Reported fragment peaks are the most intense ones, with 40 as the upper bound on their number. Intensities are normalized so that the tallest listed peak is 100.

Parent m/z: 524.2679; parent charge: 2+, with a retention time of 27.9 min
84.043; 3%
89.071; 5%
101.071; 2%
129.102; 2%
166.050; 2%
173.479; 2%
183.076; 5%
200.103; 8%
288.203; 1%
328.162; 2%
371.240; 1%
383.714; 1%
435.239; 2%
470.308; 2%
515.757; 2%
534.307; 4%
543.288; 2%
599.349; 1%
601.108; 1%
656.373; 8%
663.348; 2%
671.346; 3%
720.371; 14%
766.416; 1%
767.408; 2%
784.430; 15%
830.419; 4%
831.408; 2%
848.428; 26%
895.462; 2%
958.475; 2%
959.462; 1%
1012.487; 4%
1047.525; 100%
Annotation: p = 1047.525; y7 = 848.428; y7-CH4SO = 784.430; y6 = 720.371; y6-CH4SO = 656.373; b2 = 200.103; b2-NH3 = 183.076; y7-H2O = 830.419; y4 = 534.307; immonium E-H2O = 84.043; p-NH3²⁺ = 515.757; immonium Q = 101.071; y8-H2O = 958.475; b3 = 328.162; y5 = 663.348; y4-CH4SO = 470.308; y3 = 435.239; y7-NH3 = 831.408; y2 = 288.203; y8-NH3 = 959.462; y5-CH4SO = 599.349; y3-CH4SO = 371.240
Rank 1: AQQGEVM[+15.9949]RL (near certain, 99%)
Source protein: Exportin-5 (XPO5, Q9HAV4) | Position in protein: 441-449 | Order not fixed by the main ion series: A1-Q2, R8-L9

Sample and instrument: Origin (species): Homo sapiens. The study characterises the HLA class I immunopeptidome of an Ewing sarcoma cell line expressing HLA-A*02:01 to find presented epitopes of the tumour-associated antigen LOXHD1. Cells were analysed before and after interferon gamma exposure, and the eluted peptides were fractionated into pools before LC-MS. The sample: run type: fraction series; strain: SK-N-MC expressing HLA-A*02:01; material: cells; health: Ewing sarcoma; treatment: untreated; extract: HLA class I peptides (bb7.2 immunoprecipitation); fraction: 7. These are peptides measured without any protease digest. Instrument used: Orbitrap Fusion.